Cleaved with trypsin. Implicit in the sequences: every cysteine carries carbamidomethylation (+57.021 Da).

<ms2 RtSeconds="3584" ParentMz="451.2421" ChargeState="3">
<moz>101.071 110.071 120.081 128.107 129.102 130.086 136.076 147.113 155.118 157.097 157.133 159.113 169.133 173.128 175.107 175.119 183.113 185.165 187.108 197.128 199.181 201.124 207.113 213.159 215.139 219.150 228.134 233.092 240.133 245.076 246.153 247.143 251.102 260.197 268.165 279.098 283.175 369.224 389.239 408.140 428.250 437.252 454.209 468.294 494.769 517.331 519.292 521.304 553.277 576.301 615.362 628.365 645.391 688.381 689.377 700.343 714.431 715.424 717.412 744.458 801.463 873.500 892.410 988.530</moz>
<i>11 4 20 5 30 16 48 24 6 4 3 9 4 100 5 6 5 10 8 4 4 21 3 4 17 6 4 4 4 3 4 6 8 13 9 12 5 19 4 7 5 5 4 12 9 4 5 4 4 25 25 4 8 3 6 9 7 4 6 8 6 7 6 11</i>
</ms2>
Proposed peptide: TVYDEVQKEIK
Confidence: confident
PTMs: none; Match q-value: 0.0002; Residues the ladder does not order: T1-V2
Peaks accounted for: 147.113 is y1; 260.197 is y2; 389.239 is y3; 517.331 is y4; 645.391 is y5; 744.458 is y6; 873.500 is y7; 437.252 is y7^2; 988.530 is y8; 494.769 is y8^2; 576.301 is y9^2; 201.124 is b2; 129.102 is y1-H2O; 130.086 is y1-NH3; 628.365 is y5-NH3; 428.250 is y7-H2O^2; 183.113 is b2-H2O; 173.128 is a2; 228.134 is internal VQ; 245.076 is internal DE; 251.102 is internal YD-CO; 279.098 is internal YD; 408.140 is internal YDE; 101.071 is imm(Q); 136.076 is imm(Y)
Apparently also in the isolation window: VSVFVPPR (2+, m/z 450.77): 175.119 is y1; 187.108 is b2; 369.224 is y3; 468.294 is y4; 615.362 is y5; 714.431 is y6; 801.463 is y7